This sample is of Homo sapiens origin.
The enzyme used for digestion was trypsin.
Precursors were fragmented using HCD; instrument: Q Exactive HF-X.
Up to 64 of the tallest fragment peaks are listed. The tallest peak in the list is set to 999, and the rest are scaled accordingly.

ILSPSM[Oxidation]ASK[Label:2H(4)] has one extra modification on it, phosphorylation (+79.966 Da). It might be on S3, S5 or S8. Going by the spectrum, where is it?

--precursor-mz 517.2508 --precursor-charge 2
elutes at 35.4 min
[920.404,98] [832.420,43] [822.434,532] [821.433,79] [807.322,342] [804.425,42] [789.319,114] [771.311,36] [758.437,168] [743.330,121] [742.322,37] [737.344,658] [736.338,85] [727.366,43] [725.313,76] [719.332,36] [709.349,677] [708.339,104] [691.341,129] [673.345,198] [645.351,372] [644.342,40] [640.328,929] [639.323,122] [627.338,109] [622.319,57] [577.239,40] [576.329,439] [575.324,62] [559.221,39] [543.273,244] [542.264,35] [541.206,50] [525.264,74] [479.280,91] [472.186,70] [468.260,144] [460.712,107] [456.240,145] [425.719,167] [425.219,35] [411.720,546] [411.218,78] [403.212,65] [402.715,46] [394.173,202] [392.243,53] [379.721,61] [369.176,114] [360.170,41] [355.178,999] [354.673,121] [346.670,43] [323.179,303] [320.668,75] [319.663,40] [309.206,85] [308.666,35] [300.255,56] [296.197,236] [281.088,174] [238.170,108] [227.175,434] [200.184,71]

The modification sits at S3, so the peptide is ILS[Phospho]PSM[Oxidation]ASK[Label:2H(4)]. When tested against b3 at 394.173, y5 at 543.273 and y6 at 640.328, the placement at S3 holds and the placement at S5 does not. Putting the modification on S3 matches b3 at 394.173, y5 at 543.273 and y6 at 640.328; putting it on S8 does not.

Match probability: 99%
Labelled peaks: b2 = 227.18, y2 = 238.17, internal LS[Phospho] = 281.09, b3-H3PO4 = 296.20, y3 = 309.21, y6^2+ = 320.67, y7-H3PO4^2+ = 355.18, y4-CH4SO = 392.24, b3 = 394.17, y8-H3PO4^2+ = 411.72, y4 = 456.24, y8^2+ = 460.71, precursor-H3PO4^2+ = 468.26, y5-H2O = 525.26, y5 = 543.27, y6-CH4SO = 576.33, y6-H2O = 622.32, y6 = 640.33, y7-H3PO4 = 709.35, y7-CH4SO = 743.33, y7-H2O = 789.32, y7 = 807.32, y8-H3PO4 = 822.43, y8 = 920.40